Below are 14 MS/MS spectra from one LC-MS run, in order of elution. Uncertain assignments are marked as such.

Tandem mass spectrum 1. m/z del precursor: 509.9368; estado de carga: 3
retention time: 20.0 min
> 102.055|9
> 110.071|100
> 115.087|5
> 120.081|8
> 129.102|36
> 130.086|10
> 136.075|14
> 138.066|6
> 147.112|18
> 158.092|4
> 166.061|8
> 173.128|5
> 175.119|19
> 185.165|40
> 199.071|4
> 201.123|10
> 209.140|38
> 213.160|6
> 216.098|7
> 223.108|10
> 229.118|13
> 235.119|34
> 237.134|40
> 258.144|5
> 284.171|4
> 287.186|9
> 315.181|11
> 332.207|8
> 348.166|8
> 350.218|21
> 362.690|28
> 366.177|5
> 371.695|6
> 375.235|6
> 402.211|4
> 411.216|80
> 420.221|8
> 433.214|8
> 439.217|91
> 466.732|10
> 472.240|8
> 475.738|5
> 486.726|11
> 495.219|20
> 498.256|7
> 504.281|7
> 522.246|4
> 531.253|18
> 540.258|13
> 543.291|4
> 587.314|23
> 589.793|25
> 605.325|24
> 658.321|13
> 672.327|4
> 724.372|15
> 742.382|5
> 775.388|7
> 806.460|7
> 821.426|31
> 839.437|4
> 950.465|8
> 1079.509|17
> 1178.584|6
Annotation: no assignments
Hits: unidentified

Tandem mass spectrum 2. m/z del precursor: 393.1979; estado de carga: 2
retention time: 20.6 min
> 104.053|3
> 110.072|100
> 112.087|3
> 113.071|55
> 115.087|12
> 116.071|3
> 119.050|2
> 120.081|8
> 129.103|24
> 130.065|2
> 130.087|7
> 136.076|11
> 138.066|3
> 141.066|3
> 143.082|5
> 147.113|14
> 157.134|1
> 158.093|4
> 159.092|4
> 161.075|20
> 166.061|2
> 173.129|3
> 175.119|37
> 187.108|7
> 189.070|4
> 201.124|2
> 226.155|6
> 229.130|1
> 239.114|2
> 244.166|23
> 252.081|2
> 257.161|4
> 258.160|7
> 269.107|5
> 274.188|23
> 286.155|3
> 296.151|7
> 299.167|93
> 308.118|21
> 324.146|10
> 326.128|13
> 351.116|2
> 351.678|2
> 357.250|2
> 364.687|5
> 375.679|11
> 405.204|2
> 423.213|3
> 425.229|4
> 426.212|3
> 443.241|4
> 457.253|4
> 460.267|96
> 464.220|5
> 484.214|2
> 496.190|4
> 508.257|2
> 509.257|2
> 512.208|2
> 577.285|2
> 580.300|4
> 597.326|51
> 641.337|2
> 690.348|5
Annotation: no assignments
Hits: unknown

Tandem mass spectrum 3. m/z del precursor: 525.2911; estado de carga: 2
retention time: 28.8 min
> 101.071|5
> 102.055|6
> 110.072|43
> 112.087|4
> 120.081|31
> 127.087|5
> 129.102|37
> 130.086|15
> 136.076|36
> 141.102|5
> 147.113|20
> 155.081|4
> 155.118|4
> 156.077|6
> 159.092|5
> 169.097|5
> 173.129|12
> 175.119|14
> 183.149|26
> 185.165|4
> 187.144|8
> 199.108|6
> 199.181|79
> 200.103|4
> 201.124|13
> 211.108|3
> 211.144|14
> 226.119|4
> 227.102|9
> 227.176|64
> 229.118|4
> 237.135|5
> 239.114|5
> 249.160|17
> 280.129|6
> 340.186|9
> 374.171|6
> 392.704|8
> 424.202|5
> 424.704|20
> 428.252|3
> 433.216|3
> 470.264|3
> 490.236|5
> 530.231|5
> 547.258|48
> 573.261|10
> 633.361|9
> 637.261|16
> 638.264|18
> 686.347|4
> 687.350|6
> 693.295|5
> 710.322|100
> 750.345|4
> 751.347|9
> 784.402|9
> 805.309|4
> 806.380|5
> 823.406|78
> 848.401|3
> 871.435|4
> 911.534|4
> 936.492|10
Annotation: 112.087 is R-17 immonium, 136.076 is Y immonium, 175.119 is y1, 199.181 is a2, 227.176 is b2, 490.236 is y4, 530.231 is y5-17, 547.258 is y5, 693.295 is y6-17, 710.322 is y6, 806.380 is y7-17, 823.406 is y7, 936.492 is y8
Hits:
- LLIYGNSNR [99%]

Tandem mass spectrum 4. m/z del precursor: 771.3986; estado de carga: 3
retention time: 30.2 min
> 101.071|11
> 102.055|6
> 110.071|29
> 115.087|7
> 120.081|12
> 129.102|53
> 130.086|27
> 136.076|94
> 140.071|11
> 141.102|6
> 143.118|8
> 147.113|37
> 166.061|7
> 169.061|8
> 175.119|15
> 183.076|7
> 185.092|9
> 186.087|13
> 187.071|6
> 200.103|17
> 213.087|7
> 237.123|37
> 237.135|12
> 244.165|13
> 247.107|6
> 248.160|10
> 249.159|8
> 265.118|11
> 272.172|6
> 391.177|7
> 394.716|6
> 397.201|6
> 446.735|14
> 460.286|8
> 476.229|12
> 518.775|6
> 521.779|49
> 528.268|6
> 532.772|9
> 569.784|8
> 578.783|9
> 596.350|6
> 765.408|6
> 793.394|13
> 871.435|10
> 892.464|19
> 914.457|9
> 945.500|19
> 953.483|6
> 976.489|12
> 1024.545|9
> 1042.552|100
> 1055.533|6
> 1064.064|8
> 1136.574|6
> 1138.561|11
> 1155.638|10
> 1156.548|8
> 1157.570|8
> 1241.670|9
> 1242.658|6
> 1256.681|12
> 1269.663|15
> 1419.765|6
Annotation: 101.071 is Q immonium, 102.055 is E immonium, 129.102 is y1-18, 130.086 is y1-17, 136.076 is Y immonium, 147.113 is y1, 169.061 is b2-17, 185.092 is internal PS, 186.087 is b2, 237.123 is internal YT-28, 237.135 is y4-17^2, 247.107 is internal YT-18, 248.160 is y2, 265.118 is internal YT, 397.201 is b7^2, 446.735 is b8^2, 521.779 is y9^2, 528.268 is b9^2, 569.784 is b10-18^2, 793.394 is b7, 892.464 is b8, 945.500 is y8, 1024.545 is y9-18, 1042.552 is y9, 1055.533 is b9, 1138.561 is b10-18, 1155.638 is y10, 1241.670 is a11, 1256.681 is y11, 1269.663 is b11
Hits:
- GQPREPQVYTLPPSRDELTK isolated at M+1 [90%]

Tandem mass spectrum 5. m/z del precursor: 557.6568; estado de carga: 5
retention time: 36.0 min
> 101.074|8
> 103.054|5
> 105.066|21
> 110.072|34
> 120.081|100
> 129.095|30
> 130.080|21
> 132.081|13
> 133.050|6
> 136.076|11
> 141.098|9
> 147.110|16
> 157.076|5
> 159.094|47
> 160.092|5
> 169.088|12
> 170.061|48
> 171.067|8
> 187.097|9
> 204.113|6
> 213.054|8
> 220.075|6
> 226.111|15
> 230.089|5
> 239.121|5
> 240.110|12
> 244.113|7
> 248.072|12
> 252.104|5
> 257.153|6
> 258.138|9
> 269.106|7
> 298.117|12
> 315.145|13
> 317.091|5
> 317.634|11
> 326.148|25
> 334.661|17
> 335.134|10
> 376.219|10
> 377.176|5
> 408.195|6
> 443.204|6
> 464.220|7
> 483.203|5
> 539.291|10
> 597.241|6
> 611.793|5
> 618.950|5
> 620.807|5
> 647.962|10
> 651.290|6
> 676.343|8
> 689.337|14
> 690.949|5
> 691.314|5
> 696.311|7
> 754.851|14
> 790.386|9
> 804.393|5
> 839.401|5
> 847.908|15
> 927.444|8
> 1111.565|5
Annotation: 110.072 is H immonium, 120.081 is F immonium, 136.076 is Y immonium, 147.110 is y1, 159.094 is W immonium, 220.075 is internal SC[+57.0215]-28, 248.072 is internal SC[+57.0215], 269.106 is internal MH, 298.117 is b2-17, 315.145 is b2, 376.219 is y3, 483.203 is b4, 597.241 is b5, 618.950 is y15^3, 620.807 is y10^2, 647.962 is y16^3, 676.343 is y5, 689.337 is y11^2, 696.311 is b6, 754.851 is y12^2, 790.386 is y6, 804.393 is y13^2, 839.401 is y14-17^2, 847.908 is y14^2, 927.444 is y7, 1111.565 is y9
Hits:
- WQE[-18.0106]GNVFSC[+57.0215]SVMHEALHNHYTQK [85%]
- something unlisted [15%]

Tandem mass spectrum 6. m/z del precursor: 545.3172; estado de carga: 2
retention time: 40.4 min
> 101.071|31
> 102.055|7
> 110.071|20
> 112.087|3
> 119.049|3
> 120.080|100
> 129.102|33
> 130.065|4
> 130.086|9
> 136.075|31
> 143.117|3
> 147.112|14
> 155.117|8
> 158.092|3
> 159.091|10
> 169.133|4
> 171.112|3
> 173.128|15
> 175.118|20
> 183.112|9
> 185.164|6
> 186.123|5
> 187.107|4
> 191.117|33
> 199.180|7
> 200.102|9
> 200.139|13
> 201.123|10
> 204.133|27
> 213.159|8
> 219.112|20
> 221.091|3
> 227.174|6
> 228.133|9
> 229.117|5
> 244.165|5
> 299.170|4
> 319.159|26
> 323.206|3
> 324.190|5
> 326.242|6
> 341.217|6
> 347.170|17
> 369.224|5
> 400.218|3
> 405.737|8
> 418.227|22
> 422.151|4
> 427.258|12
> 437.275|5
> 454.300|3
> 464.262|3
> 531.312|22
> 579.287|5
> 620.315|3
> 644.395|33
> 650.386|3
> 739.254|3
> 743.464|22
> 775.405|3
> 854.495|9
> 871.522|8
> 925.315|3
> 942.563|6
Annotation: 101.071 is Q immonium, 120.080 is F immonium, 129.102 is y1-18, 130.086 is y1-17, 147.112 is y1, 185.164 is internal VL-28, 186.123 is y2-18, 187.107 is y2-17, 191.117 is a2, 199.180 is internal LL-28, 200.102 is internal AQ, 200.139 is internal QV-28, 204.133 is y2, 213.159 is internal VL, 219.112 is b2, 227.174 is internal LL, 228.133 is internal QV, 299.170 is internal AQV, 319.159 is y3, 326.242 is internal VLL, 341.217 is internal QVL, 347.170 is b3, 400.218 is y4-18, 418.227 is y4, 427.258 is y8-18^2, 454.300 is internal QVLL, 531.312 is y5, 644.395 is y6, 743.464 is y7, 854.495 is y8-17, 871.522 is y8, 942.563 is y9
Hits:
- FAQVLLVDGK [99%]

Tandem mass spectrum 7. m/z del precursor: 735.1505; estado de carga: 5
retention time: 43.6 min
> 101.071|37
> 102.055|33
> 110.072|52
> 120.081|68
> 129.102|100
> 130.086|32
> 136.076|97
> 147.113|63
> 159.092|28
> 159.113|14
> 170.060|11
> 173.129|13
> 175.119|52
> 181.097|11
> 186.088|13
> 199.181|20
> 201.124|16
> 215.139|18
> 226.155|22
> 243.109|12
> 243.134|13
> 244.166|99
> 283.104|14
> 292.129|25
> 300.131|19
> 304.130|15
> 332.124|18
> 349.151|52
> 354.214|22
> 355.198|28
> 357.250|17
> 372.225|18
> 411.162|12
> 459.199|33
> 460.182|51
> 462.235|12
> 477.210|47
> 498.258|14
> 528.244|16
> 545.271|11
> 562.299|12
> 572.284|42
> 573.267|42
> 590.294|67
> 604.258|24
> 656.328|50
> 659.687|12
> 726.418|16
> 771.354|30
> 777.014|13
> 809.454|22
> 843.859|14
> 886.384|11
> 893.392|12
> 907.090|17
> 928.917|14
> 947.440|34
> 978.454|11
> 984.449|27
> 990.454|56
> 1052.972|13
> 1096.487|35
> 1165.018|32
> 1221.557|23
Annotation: no assignments
Hits: unidentified

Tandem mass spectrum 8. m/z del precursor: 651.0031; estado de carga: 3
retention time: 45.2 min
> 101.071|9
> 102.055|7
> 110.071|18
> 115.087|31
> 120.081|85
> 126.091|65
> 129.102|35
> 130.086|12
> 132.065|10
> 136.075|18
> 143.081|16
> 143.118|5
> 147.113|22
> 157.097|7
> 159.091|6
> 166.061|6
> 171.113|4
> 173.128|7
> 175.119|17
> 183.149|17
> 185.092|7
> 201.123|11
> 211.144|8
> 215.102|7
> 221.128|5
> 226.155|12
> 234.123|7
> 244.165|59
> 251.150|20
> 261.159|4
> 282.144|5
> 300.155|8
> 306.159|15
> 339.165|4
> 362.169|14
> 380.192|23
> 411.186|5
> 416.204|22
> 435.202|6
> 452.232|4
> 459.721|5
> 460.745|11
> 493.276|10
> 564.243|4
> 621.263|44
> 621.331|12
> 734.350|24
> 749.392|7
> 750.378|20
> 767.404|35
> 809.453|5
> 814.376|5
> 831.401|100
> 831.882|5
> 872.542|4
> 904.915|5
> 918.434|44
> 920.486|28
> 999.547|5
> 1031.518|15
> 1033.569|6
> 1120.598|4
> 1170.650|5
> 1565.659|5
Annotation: 101.071 is Q immonium, 102.055 is E immonium, 110.071 is H immonium, 126.091 is K(ac)-17 immonium, 143.118 is K(ac) immonium, 157.097 is internal SP-28, 171.113 is internal LG, 173.128 is internal LS-28, 175.119 is y1, 183.149 is internal PL-28, 185.092 is internal SP, 201.123 is internal LS, 211.144 is internal PL, 251.150 is b2, 282.144 is internal EK[+42.0106]-18, 300.155 is internal EK[+42.0106], 306.159 is y2, 380.192 is b3, 416.204 is y7^2, 435.202 is y3, 452.232 is b7-17^2, 459.721 is y8^2, 460.745 is b7^2, 493.276 is b4, 564.243 is y4, 621.263 is y5, 621.331 is b5, 734.350 is y6, 750.378 is b6, 814.376 is y7-17, 831.401 is y7, 918.434 is y8, 920.486 is b7, 1031.518 is y9, 1033.569 is b8, 1120.598 is b9
Hits:
- LHELQEK[+42.0106]LSPLGEEMR [90%]

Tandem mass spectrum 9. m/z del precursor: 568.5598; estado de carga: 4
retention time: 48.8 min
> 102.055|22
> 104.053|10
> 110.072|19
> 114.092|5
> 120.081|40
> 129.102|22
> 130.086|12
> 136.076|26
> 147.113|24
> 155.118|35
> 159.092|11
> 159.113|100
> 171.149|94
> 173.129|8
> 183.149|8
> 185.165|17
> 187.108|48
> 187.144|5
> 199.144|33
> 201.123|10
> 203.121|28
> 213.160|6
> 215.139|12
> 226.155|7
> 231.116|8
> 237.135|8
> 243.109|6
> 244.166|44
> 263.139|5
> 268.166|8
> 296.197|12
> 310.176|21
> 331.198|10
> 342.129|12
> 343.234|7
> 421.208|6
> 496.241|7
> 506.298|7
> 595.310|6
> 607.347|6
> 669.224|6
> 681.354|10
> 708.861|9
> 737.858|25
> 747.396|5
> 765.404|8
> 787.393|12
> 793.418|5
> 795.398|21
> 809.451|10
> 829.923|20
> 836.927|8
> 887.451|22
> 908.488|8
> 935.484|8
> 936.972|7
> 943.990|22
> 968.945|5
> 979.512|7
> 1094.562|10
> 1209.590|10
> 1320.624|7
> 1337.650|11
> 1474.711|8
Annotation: 102.055 is E immonium, 110.072 is H immonium, 129.102 is y1-18, 130.086 is y1-17, 136.076 is Y immonium, 147.113 is y1, 159.092 is W immonium, 159.113 is internal VS-28, 171.149 is a2, 173.129 is internal TV-28, 185.165 is internal VL-28, 187.108 is internal VS, 187.144 is internal LT-28, 199.144 is b2, 201.123 is internal TV, 213.160 is internal VL, 215.139 is internal LT, 237.135 is internal VH, 268.166 is b3-18, 310.176 is y2, 421.208 is y3-18, 681.354 is y5, 737.858 is y11^2, 787.393 is y12^2, 795.398 is y6, 836.927 is y13^2, 887.451 is y14^2, 908.488 is y7, 935.484 is y15-17^2, 943.990 is y15^2, 1094.562 is y8, 1209.590 is y9, 1320.624 is y10-17, 1337.650 is y10, 1474.711 is y11
Hits:
- VVSVLTVVHQDWLNGK[+57.0215]EYK [55%]
- VVSVLTVVHQDWLNGKE[+57.0215]YK [20%]
- something unlisted [25%]
Too few site-determining ions to place the modification firmly.

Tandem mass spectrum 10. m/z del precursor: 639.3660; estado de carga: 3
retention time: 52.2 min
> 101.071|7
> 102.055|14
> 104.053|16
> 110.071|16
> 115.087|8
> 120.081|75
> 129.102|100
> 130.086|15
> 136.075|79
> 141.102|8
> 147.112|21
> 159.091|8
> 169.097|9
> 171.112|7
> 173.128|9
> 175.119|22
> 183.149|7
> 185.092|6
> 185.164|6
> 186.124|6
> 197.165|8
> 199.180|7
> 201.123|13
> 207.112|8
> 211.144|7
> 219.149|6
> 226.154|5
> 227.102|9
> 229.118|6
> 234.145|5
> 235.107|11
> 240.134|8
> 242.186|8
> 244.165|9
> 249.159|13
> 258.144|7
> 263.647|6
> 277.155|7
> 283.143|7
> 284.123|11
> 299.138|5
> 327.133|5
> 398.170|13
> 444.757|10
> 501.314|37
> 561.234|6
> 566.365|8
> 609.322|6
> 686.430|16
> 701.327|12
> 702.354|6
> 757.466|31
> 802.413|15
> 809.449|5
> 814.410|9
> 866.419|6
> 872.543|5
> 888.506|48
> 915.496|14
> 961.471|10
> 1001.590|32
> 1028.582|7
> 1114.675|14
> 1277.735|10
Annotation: 104.053 is M immonium, 120.081 is F immonium, 136.075 is Y immonium, 171.112 is internal GI, 173.128 is internal LS-28, 175.119 is y1, 201.123 is internal LS, 207.112 is internal SF-28, 235.107 is internal SF, 242.186 is b2, 249.159 is internal YL-28, 277.155 is internal YL, 299.138 is internal YY-28, 327.133 is internal YY, 398.170 is internal SFY, 444.757 is y8^2, 501.314 is y5, 561.234 is internal SFYY, 686.430 is y6, 757.466 is y7, 802.413 is b6, 888.506 is y8, 915.496 is b7, 1001.590 is y9, 1028.582 is b8, 1114.675 is y10, 1277.735 is y11
Hits:
- KLSFYYLIMAK[+57.0215]GGIVR [75%]
- something unlisted [25%]

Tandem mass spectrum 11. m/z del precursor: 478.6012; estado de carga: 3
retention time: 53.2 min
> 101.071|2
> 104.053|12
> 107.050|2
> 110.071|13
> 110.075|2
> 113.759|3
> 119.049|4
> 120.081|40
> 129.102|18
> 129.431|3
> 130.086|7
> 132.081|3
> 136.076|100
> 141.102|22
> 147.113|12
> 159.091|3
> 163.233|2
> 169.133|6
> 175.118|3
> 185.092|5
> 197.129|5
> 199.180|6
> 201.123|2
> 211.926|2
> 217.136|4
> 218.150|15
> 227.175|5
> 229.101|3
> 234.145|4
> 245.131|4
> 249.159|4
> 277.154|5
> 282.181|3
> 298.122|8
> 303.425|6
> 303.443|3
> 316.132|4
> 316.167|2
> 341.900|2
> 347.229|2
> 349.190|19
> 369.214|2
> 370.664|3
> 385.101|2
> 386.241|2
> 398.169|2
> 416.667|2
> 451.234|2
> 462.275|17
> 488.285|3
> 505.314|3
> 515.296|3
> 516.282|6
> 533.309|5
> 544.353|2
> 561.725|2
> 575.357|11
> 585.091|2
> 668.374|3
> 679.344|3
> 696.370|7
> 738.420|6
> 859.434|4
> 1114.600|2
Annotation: 104.053 is M immonium, 120.081 is F immonium, 129.102 is y1-18, 130.086 is y1-17, 136.076 is Y immonium, 141.102 is b2-18^2, 147.113 is y1, 199.180 is internal LI-28, 201.123 is y2-17, 217.136 is internal IM-28, 218.150 is y2, 227.175 is internal LI, 245.131 is internal IM, 249.159 is internal YL-28, 277.154 is internal YL, 282.181 is b2-17, 316.167 is internal IMA, 349.190 is y3, 369.214 is b3-17, 386.241 is b3, 398.169 is internal SFY, 462.275 is y4, 505.314 is a4, 515.296 is b4-18, 516.282 is b4-17, 533.309 is b4, 575.357 is y5, 668.374 is a5, 679.344 is b5-17, 696.370 is b5, 738.420 is y6, 859.434 is b6
Hits:
- [+57.0215]-KLSFYYLIMAK [45%]
- K[+57.0215]LSFYYLIMAK [30%]
- something unlisted [25%]
Too few site-determining ions to place the modification firmly.

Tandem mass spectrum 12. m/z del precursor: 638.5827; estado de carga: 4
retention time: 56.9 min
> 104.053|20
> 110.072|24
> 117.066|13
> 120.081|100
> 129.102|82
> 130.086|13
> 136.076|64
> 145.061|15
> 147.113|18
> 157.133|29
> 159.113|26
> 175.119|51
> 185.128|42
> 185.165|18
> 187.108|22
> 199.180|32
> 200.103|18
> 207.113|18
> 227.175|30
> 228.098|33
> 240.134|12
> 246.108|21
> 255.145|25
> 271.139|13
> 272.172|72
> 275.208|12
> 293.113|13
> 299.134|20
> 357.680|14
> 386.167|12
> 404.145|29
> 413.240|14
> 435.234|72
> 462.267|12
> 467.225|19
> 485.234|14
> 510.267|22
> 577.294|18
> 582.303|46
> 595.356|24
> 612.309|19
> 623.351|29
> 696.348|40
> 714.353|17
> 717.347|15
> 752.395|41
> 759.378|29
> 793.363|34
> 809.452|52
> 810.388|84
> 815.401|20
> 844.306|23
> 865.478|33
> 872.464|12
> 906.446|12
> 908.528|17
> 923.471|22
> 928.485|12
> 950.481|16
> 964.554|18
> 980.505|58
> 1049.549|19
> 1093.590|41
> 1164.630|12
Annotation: no assignments
Hits: none found

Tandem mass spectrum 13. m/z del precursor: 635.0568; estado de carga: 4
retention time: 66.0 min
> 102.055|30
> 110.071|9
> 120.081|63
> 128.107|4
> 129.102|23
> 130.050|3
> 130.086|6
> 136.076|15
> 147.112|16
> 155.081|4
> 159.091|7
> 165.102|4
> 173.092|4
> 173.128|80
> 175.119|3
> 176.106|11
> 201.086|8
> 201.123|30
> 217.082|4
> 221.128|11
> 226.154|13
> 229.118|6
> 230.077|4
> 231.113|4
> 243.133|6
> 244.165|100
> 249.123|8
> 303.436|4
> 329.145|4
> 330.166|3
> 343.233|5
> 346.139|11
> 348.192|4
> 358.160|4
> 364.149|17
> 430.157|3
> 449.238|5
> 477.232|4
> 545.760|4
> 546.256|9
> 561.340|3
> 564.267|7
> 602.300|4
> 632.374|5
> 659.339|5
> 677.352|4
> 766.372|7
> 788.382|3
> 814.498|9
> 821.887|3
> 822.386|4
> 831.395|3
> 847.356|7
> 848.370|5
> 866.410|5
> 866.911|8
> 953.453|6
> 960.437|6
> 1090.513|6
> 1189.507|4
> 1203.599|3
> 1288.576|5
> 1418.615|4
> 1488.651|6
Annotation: 102.055 is E immonium, 110.071 is H immonium, 120.081 is F immonium, 129.102 is y1-18, 130.086 is y1-17, 147.112 is y1, 173.092 is internal EA-28, 173.128 is a2, 201.086 is internal EA, 201.123 is b2, 217.082 is internal TD, 221.128 is internal FT-28, 226.154 is y2-18, 229.118 is internal DL, 230.077 is internal ND, 231.113 is internal FT-18, 243.133 is internal LE, 244.165 is y2, 249.123 is internal FT, 329.145 is internal NDV, 330.166 is internal TDL, 343.233 is y3, 346.139 is internal FTD-18, 348.192 is b3, 358.160 is internal DLE, 364.149 is internal FTD, 430.157 is internal AEND, 449.238 is b4, 477.232 is y8^2, 545.760 is y9^2, 546.256 is b5-18, 561.340 is y5, 564.267 is b5, 602.300 is y10^2, 632.374 is y6, 659.339 is b6-18, 677.352 is b6, 766.372 is y13^2, 788.382 is b7-18, 821.887 is y14-18^2, 822.386 is y14-17^2, 866.410 is y15^2, 866.911 is y15^2 isotope, 953.453 is y8, 1090.513 is y9, 1203.599 is y10
Hits:
- SLFTDLEAENDVLHC[+119.0041]VAFAVPK [90%]

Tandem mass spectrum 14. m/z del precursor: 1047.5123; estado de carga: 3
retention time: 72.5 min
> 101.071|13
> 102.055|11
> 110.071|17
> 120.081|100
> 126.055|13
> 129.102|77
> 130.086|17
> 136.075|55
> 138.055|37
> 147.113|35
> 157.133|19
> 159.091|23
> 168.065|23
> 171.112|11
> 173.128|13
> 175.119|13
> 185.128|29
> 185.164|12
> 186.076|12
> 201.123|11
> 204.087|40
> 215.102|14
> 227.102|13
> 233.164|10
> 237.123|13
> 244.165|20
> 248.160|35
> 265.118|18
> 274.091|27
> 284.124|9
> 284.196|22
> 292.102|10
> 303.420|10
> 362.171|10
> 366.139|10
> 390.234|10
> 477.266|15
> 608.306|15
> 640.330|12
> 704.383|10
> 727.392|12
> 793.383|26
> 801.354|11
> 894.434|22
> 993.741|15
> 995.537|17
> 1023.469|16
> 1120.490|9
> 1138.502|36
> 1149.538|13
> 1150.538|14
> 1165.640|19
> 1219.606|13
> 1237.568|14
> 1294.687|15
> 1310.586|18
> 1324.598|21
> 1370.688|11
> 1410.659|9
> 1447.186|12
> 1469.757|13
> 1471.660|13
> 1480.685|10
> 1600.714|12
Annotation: 101.071 is Q immonium, 102.055 is E immonium, 120.081 is F immonium, 129.102 is y1-18, 130.086 is y1-17, 147.113 is y1, 201.123 is y2-17, 227.102 is b2-17, 284.124 is internal PEG, 284.196 is internal IVA, 390.234 is y4, 477.266 is y5, 608.306 is y6, 640.330 is b6, 793.383 is y8, 894.434 is y9, 1023.469 is y10, 1120.490 is y11-18, 1138.502 is y11, 1237.568 is y12, 1324.598 is y13, 1370.688 is b12, 1469.757 is b13, 1471.660 is y14, 1600.714 is y15
Hits:
- KDPEGLFLQDNIVAEFSVDETGQMSATAK [90%]

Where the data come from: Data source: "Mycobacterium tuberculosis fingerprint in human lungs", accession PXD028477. The study covers Homo sapiens and Mycobacterium tuberculosis H37Rv. Proteins were proteolysed with trypsin. The peptides were measured on Q Exactive HF-X.